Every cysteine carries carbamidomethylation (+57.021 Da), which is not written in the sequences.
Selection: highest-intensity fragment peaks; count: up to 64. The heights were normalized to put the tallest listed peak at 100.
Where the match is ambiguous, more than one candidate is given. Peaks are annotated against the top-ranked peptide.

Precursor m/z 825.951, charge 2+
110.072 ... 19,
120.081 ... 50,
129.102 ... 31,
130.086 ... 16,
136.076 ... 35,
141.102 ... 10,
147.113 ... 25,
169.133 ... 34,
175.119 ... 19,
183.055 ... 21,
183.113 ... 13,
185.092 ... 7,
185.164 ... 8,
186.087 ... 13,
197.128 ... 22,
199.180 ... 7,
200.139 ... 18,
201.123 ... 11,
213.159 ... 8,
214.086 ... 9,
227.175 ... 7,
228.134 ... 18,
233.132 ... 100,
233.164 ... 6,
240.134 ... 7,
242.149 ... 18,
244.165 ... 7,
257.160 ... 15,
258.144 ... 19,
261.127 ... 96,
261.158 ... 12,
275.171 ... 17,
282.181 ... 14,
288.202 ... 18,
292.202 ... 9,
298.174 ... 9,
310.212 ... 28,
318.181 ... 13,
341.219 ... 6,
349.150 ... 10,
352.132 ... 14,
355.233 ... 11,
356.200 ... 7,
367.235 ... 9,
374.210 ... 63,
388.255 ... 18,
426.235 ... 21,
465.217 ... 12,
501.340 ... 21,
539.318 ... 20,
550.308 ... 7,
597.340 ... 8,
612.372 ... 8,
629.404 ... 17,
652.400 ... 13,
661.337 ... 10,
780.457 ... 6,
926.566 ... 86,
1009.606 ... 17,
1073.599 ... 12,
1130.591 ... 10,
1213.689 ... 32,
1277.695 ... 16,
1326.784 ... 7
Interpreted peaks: 233.13: a2 | 261.13: b2 | 926.57: y8 | 374.21: b3 | 120.08: immonium F | 1213.69: y11-CH4SO | 129.10: y1-H2O | 310.21: b3-CH4SO | 147.11: y1 | 197.13: b2-CH4SO | 501.34: y4 | 426.24: internal PSIQ | 539.32: internal PSIQL | 258.14: y2-NH3 | 388.26: y3 | 242.15: internal IQ | 275.17: y2 | 629.40: y5 | 1009.61: y9-CH4SO | 1277.70: y11 | 130.09: y1-NH3 | 257.16: y2-H2O | 352.13: internal GFM(ox) | 652.40: internal PSIQLL | 318.18: internal LGF | 183.11: internal SI-H2O | 465.22: internal LGFM(ox) | 1073.60: y9 | 355.23: internal IQL | 201.12: internal SI | 661.34: b6-CH4SO | 298.17: internal PSI | 367.24: b4-CH4SO | 612.37: y5-NH3 | 356.20: b3-H2O | 1326.78: y12-CH4SO | 227.18: internal LL | 185.09: internal PS | 199.18: internal LL-CO
Proposed peptides:
1. M(ox)LLGFM(ox)PSIQLLQK	99%
Theoretical neutral mass: 1649.8885 Da; Share of listed intensity explained: 73%; Bond coverage: 9 of 13; Protein: PCI domain-containing protein 2 homolog (LOC118268151, A0A2H1V6H7); Measured neutral mass: 1649.887 Da

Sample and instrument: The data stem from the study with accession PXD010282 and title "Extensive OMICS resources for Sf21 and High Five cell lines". The study's record names Spodoptera frugiperda and Trichoplusia ni. Sample details: strain: Sf21; material: cells; extract: tryptic peptides, high pH reversed-phase prefractionated; method: MaxQuant Andromeda peak list, HCD FTMS. Protein cleavage by trypsin. Peaks come from MaxQuant's processed lists, in which most multiply charged fragments are given as 1+.